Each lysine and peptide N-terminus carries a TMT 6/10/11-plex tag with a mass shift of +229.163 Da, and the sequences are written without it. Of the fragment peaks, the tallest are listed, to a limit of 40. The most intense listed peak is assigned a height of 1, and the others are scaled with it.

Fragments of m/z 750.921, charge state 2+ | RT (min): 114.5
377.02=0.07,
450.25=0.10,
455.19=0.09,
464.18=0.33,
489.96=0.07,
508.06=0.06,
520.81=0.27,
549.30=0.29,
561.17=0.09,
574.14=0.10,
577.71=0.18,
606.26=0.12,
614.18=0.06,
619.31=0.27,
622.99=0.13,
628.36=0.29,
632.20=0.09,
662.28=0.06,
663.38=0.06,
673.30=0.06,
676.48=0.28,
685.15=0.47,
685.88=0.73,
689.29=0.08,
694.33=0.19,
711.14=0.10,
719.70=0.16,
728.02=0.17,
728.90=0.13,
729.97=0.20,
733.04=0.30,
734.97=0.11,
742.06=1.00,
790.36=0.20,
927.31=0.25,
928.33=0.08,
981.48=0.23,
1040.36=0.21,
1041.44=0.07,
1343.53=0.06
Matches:
#1 FLAAGTHLGGTNL, 99%
Elemental formula: C65[13C]4H110N17[15N]O19
Calculated mass: 1499.8299 Da
Cleavages seen: 12 of 12
Observed mass: 1499.827 Da
Stretches of unproven order: none
Annotated peaks: 377.02 = b1, 464.18 = b7²⁺, 489.96 = b2, 520.81 = b8²⁺, 549.30 = b9²⁺, 561.17 = b3, 574.14 = y6, 577.71 = b10²⁺, 614.18 = b4-H2O, 628.36 = b11²⁺, 632.20 = b4, 685.15 = b12²⁺, 689.29 = b5, 711.14 = y7, 742.06 = p-H2O²⁺, 790.36 = b6, 927.31 = b7, 928.33 = b7 iso1, 1040.36 = b8, 1041.44 = b8 iso1

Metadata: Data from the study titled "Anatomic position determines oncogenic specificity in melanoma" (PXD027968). Origin (species): Homo sapiens. Experimental condition: strain: WM3918; material: melanoma cells; genotype: CRKL overexpression; extract: anti-V5 immunoprecipitation; multiplexed groups: V5-tagged CRKL bait (6 replicates) and untagged CRKL control (5 replicates). The digest was prepared with trypsin. Recorded with CID fragmentation (instrument: Orbitrap Fusion Lumos). Expect fragment mass errors of up to 0.5 m/z.